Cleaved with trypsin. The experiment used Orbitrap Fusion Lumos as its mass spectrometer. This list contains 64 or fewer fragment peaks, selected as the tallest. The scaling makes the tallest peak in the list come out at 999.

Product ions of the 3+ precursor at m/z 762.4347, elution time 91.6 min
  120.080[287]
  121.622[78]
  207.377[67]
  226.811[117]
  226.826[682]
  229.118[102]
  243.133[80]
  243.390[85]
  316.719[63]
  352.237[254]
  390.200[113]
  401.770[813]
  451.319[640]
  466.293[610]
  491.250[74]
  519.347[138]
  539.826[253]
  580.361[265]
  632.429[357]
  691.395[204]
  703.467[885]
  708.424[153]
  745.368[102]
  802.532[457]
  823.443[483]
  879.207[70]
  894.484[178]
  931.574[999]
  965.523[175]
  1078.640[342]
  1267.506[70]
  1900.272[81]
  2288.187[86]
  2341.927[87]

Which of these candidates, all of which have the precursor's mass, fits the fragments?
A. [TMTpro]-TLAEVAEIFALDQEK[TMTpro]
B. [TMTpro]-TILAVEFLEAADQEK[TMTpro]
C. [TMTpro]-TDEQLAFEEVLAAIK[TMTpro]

B

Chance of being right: 0.99
Interpreted peaks: [(931.574, "b(6)"), (703.467, "b(4)"), (451.319, "y(1)"), (823.443, "y(4)"), (802.532, "b(5)"), (632.429, "b(3)"), (1078.640, "b(7)"), (120.080, "imm(F)"), (580.361, "y(2)"), (691.395, "y(3)-NH3"), (894.484, "y(5)"), (965.523, "y(6)"), (708.424, "y(3)"), (519.347, "b(2)"), (390.200, "int(EFL)"), (229.118, "int(VE)"), (243.133, "int(LE)")]